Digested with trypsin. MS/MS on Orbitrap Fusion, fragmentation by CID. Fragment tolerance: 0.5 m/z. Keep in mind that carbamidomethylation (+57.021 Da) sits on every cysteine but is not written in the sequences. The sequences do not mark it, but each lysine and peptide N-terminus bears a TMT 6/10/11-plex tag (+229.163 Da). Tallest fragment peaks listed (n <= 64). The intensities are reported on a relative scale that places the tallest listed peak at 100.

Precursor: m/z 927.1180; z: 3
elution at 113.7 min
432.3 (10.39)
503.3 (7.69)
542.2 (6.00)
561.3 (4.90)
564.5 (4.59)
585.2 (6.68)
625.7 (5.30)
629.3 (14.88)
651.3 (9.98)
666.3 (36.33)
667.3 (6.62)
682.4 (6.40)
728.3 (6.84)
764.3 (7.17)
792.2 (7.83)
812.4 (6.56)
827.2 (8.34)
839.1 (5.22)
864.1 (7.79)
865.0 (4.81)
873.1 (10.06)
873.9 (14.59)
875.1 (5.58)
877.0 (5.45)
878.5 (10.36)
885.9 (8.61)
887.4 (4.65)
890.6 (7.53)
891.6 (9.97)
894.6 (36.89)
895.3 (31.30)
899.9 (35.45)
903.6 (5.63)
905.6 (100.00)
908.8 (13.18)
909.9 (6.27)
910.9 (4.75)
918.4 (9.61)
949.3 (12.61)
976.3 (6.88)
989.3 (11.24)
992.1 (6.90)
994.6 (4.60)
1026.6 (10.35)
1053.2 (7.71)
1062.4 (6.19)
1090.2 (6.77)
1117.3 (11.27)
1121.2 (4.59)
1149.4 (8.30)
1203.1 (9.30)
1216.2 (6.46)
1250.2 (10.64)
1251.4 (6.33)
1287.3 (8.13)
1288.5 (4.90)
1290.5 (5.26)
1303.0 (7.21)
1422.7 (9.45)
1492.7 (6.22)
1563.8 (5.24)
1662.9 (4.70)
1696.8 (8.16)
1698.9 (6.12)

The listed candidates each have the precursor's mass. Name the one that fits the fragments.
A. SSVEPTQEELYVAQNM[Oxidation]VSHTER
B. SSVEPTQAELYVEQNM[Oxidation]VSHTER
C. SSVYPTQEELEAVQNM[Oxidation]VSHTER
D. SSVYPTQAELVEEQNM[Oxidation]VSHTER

C

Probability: 0.99
Annotated peaks: {"542.2": "y4", "629.3": "y5 +S", "728.3": "y6 +V", "989.3": "y8 +NM[Oxidation]", "1117.3": "y9 +Q", "1287.3": "y11 +AV", "894.6": "y15++", "503.3": "b3 +SSV", "666.3": "b4 +Y", "1492.7": "b11", "1563.8": "b12 +A", "1662.9": "b13 +V", "1026.6": "b16++ +QNM[Oxidation]", "1303.0": "b21++", "949.3": "y16-H2O++", "885.9": "y15-NH3++ or y15-H2O++", "667.3": "b4 iso1"}